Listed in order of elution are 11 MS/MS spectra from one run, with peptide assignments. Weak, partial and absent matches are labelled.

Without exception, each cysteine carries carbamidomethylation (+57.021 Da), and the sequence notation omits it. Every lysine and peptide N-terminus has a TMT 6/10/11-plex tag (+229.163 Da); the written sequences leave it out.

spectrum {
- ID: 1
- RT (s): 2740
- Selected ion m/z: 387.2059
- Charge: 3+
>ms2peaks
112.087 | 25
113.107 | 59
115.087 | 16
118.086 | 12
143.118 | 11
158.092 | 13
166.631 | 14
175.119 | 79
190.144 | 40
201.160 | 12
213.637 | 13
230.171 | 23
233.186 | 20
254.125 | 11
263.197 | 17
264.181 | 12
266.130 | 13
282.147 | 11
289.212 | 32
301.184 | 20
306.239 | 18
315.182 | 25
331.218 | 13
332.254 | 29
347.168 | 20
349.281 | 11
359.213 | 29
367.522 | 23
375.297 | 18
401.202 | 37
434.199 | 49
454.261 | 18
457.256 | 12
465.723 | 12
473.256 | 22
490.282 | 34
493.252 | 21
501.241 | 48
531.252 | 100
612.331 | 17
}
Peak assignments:
175.119,y1
347.168,y3
434.199,y4
531.252,y5
266.130,y5 2+
401.202,y7 2+
359.213,b1
473.256,b2
315.182,b3 2+
493.252,b7 2+
158.092,y1-NH3
612.331,b3-NH3
331.218,a1
112.087,immonium R-NH3
230.171,whole tag
Proposed sequence: ENRPSGDR
Match confidence: 85%
Runners-up: none of these [15%]

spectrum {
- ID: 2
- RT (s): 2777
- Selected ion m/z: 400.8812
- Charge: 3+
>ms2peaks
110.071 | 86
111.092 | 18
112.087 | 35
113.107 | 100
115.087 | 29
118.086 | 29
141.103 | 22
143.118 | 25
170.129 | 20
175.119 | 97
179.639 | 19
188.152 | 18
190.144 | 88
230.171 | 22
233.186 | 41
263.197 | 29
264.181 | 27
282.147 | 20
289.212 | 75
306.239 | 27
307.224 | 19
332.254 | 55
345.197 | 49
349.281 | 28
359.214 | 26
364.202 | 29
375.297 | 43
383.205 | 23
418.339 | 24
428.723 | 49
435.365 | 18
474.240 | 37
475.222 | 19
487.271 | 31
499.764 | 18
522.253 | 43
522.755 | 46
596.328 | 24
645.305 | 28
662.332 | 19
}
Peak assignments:
175.119,y1
364.202,y6 2+
428.723,y7 2+
345.197,b1
474.240,b2
645.305,b4
383.205,y3-NH3
596.328,y5-NH3
112.087,immonium R-NH3
230.171,whole tag
Proposed sequence: DENGRPQR
Match confidence: 85%
Runners-up: none of these [15%]

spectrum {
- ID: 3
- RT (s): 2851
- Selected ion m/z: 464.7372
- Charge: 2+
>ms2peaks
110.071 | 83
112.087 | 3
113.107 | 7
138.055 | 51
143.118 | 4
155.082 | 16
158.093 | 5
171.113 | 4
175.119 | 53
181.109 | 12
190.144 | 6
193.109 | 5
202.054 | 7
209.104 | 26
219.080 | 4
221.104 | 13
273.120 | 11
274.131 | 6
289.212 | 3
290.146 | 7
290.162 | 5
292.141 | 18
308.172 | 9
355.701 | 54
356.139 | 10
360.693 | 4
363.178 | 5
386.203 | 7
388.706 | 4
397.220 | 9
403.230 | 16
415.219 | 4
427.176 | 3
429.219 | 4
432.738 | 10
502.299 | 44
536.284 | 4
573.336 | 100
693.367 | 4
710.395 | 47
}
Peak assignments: no ion series assigned
Proposed sequence: not identified

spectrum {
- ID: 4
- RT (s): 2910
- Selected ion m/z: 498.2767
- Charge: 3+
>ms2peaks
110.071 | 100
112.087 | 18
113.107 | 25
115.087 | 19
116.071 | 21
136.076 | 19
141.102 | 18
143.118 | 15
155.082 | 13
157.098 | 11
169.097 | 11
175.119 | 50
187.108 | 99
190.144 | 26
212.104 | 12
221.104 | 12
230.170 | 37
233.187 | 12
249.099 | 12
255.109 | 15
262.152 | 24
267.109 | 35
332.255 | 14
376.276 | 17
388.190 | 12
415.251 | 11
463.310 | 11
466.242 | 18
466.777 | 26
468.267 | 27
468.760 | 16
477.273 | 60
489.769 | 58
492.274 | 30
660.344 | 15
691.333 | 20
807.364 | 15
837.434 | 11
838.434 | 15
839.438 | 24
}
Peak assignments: no ion series assigned
Proposed sequence: no confident match

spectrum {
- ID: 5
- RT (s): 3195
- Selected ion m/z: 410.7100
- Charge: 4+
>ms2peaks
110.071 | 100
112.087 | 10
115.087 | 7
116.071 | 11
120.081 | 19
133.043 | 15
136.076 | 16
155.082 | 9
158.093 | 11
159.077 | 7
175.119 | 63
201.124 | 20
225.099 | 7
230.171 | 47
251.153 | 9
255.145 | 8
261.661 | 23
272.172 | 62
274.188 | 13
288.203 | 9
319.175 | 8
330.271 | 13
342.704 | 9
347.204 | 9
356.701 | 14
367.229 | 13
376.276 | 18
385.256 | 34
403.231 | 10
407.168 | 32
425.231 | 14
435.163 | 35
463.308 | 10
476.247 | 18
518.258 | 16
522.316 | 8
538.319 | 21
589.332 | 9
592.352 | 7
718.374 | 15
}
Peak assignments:
175.119,y1
274.188,y2
403.231,y3
518.258,y4
251.153,b2 2+
356.701,b4 2+
425.231,b5 2+
158.093,y1-NH3
110.071,immonium H
112.087,immonium R-NH3
133.043,immonium C(cam)
230.171,whole tag
Proposed sequence: RDPNHCLDEVR
Match confidence: 95%

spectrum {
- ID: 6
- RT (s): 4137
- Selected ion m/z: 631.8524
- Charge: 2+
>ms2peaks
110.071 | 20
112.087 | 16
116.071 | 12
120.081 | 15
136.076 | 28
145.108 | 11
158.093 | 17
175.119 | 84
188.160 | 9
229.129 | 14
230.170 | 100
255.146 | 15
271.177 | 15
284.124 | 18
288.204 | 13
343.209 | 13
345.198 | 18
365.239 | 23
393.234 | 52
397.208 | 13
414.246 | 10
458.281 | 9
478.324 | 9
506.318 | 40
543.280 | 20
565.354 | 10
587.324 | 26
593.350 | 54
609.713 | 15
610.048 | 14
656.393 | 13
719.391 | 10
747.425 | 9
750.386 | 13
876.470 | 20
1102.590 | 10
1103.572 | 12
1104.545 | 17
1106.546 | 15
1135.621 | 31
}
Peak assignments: no ion series assigned
Proposed sequence: not identified

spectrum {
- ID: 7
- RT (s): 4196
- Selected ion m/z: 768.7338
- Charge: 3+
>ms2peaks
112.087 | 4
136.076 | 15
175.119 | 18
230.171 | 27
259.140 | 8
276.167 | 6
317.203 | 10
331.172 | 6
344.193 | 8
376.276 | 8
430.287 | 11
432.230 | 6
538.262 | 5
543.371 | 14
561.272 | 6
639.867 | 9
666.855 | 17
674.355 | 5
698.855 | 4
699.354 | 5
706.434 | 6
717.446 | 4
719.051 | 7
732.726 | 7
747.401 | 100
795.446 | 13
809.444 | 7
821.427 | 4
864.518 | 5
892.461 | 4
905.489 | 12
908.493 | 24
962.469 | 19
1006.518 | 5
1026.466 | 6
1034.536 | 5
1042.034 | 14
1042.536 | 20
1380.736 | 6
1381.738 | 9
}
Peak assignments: no ion series assigned
Proposed sequence: no confident match

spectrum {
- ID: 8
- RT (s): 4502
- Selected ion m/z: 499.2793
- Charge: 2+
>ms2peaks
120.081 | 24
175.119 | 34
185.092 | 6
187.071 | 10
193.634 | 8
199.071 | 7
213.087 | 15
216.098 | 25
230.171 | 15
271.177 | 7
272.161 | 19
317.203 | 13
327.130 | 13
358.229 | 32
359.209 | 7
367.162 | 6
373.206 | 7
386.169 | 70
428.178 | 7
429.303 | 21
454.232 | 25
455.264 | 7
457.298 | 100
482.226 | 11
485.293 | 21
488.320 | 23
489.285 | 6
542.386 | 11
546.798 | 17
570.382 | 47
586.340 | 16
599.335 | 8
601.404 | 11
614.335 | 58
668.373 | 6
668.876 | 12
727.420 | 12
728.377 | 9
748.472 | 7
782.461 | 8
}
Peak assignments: no ion series assigned
Proposed sequence: no confident match

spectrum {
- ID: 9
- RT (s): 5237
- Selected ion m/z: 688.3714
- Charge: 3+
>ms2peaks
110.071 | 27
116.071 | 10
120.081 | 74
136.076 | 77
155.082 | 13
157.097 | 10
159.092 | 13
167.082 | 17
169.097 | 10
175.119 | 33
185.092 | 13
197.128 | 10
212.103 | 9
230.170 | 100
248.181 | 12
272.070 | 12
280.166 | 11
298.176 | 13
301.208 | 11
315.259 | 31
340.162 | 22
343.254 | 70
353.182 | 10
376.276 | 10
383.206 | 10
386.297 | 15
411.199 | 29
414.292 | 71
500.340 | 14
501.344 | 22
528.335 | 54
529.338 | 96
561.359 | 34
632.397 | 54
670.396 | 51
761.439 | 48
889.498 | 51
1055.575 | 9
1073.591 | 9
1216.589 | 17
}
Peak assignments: no ion series assigned
Proposed sequence: unidentified

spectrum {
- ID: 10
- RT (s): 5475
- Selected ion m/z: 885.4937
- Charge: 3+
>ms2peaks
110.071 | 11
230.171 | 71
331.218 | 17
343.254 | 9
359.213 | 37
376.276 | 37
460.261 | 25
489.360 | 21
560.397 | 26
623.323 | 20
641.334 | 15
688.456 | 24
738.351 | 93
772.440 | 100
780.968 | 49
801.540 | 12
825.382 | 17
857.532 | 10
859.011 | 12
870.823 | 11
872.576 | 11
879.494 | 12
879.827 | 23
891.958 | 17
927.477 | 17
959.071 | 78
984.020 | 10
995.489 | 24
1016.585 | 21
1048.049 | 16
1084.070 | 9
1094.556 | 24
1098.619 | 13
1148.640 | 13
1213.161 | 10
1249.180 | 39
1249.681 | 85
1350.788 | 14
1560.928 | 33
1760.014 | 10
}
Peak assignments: no ion series assigned
Proposed sequence: no reliable match

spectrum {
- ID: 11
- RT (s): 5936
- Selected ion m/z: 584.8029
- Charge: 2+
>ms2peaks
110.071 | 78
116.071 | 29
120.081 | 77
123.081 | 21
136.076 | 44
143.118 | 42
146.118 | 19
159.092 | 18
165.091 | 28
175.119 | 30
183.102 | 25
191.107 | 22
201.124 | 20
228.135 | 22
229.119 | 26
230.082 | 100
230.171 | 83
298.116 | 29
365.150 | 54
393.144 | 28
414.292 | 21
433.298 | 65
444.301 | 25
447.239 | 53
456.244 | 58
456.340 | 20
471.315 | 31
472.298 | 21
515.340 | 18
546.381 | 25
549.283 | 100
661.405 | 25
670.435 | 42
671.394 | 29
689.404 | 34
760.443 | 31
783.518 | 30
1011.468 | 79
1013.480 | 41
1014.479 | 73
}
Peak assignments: no ion series assigned
Proposed sequence: no confident match

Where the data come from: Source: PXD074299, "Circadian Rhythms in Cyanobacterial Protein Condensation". Sample from Synechococcus elongatus PCC 7942 = FACHB-805. The study asks how the circadian clock controls glycogen metabolism in the cyanobacterium Synechococcus elongatus PCC 7942, focusing on rhythmic condensation of glycogen synthase GlgA. Cells collected at dawn and dusk were separated into insoluble pellet and soluble supernatant fractions, and their proteomes were compared by TMT-labelled quantitative proteomics. Sample conditions: strain: PCC 7942; time: dawn; extract: soluble supernatant fraction. Protein cleavage by trypsin. Instrument and fragmentation method: Orbitrap Fusion Lumos, HCD.